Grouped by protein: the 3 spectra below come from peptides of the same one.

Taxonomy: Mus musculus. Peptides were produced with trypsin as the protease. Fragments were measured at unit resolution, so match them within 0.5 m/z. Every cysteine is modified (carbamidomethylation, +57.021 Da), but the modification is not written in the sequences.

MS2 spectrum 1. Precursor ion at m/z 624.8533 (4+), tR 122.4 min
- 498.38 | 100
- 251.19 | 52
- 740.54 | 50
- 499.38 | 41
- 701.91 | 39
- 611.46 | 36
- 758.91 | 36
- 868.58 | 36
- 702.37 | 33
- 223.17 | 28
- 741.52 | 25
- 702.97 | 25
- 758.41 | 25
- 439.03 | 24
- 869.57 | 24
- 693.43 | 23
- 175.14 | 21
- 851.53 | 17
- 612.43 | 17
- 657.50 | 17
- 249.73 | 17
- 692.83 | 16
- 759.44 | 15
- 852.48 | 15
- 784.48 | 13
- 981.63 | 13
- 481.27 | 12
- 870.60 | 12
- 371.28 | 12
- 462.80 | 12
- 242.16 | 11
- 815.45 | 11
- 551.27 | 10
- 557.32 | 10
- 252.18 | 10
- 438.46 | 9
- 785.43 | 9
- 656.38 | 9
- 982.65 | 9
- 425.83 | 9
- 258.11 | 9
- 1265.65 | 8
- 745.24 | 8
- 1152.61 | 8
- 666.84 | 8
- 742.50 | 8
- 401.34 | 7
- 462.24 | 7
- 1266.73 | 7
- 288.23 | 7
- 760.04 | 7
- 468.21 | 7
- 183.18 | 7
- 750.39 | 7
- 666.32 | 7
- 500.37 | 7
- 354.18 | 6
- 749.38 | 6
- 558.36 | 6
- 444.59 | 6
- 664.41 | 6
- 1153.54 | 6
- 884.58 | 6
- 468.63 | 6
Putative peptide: HLTQALKDHDATAILQELPLLR (almost certain)
Peak annotations: y1 175.14; a2 223.17; y4(2+) 249.73; b2 251.19; y2 288.23; y3 401.34; b4-H2O 462.24; y4-NH3 481.27; y4 498.38; y4 M+1 499.38; b5 551.27; y5 611.46; y5 M+1 612.43; b12-H2O(2+) 657.50; b6 664.41; b12(2+) 666.32; b13(2+) 701.91; y6 740.54; y6 M+1 741.52; b14(2+) 758.41; y7-NH3 851.53; y7 868.58; y7 M+1 869.57; y8 981.63; y8 M+1 982.65

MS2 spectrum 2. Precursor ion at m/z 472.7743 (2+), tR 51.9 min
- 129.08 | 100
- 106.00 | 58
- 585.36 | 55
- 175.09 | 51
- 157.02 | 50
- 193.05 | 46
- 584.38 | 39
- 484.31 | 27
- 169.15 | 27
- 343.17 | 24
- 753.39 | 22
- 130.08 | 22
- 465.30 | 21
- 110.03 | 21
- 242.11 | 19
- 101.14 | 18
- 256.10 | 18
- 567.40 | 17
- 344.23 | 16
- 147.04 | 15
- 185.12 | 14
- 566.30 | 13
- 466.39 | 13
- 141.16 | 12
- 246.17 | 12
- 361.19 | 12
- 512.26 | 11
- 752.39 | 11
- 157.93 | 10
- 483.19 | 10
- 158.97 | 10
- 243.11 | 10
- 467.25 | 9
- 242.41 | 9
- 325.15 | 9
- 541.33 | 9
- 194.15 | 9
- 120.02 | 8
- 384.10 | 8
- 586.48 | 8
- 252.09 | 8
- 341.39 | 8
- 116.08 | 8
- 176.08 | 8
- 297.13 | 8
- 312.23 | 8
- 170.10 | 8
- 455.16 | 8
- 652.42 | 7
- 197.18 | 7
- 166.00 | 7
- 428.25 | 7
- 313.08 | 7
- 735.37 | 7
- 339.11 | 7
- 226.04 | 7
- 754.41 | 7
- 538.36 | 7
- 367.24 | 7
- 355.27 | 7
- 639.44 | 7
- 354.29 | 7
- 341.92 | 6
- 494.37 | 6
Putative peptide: GALKLTPASS (almost certain)
Peak annotations: a2 101.14; y1 106.00; b2 129.08; y2-H2O 175.09; y2 193.05; b3 242.11; y4-H2O or y7-H2O(2+) 343.17; y4 361.19; b5-H2O 465.30; b6-H2O 566.30; b6-NH3 567.40; b6 584.38; b8-NH3 735.37; b8 752.39

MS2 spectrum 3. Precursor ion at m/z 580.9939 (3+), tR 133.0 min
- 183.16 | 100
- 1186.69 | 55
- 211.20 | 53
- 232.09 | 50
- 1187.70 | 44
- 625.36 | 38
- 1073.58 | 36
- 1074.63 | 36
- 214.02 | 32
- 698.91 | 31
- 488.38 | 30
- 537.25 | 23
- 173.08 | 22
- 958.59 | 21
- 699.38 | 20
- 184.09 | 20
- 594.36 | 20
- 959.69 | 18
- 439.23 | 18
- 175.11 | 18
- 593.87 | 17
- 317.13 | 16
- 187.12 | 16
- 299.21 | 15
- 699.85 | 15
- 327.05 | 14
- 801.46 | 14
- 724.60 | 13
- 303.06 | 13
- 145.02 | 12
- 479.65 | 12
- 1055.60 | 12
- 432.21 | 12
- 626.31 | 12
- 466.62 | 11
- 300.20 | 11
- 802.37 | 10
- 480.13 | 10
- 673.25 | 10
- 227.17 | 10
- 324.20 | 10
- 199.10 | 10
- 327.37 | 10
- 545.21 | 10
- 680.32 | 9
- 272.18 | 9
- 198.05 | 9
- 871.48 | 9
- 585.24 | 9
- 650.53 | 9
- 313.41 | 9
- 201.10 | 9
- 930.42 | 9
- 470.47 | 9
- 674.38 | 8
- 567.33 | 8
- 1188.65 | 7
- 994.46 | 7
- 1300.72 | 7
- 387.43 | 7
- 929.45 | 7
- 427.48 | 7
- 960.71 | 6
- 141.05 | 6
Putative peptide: SGSIPILDSFVHTVLR (almost certain)
Peak annotations: b2 145.02; y1 175.11; b3-H2O 214.02; b3 232.09; y5(2+) 313.41; y3 387.43; y12(3+) 466.62; y8(2+) 479.65; y4 488.38; y9(2+) or b6-H2O 537.25; y10(2+) 593.87; y5 625.36; y5 M+1 626.31; y11(2+) 650.53; y12(2+) 698.91; y6 724.60; y7 871.48; y8 958.59; y9-H2O 1055.60; y9 1073.58; y10 1186.69; y10 M+1 1187.70

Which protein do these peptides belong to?
BPI fold-containing family B member 1 (Bpifb1, Q61114).

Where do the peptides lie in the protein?
HLTQALKDHDATAILQELPLLR (39-60), SGSIPILDSFVHTVLR (66-81), GALKLTPASS (465-474).

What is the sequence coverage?
Sequence coverage is 10% (48 of 474 residues).